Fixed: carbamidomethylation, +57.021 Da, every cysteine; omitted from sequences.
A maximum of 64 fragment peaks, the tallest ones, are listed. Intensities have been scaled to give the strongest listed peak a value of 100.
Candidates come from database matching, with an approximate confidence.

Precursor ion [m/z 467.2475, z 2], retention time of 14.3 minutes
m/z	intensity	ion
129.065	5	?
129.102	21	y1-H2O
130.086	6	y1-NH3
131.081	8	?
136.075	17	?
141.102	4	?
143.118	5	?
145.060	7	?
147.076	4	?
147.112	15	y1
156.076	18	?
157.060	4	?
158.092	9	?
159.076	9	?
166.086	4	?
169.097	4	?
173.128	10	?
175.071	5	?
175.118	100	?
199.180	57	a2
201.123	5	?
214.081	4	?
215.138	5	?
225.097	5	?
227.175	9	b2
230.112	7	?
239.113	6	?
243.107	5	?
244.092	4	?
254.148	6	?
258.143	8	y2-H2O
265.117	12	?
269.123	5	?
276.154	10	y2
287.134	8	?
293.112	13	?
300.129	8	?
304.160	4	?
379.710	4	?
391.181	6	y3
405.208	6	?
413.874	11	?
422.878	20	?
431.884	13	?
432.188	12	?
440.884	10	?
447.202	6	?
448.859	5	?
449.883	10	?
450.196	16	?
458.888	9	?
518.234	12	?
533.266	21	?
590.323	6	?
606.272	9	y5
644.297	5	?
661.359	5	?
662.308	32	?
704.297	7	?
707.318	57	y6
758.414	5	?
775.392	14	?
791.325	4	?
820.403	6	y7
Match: LITSQDEK (0.99)
PTMs: none; Monoisotopic mass: 932.4815 Da; Backbone bonds with an ion: 6 of 7; From protein: Protein phosphatase 1 regulatory subunit 3A (Ppp1r3a, Q99MR9); Location: 329-336; Protein's organism: Mus musculus
Another precursor seems to contribute: ASLEQTER (2+, m/z 467.23): b2 at 159.076 | y1 at 175.118 | y2 at 304.160 | y3 at 405.208 | y4 at 533.266 | y5 at 662.308 | y6 at 775.392

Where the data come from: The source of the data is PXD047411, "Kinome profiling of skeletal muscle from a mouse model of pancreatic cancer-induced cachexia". The sample was prepared from Mus musculus. Conditions of this sample: strain: C57BL/6J; material: quadriceps muscle; extract: multiplexed kinase inhibitor bead enrichment. Digestion was done with trypsin. Instrument and fragmentation method: Q Exactive HF, HCD.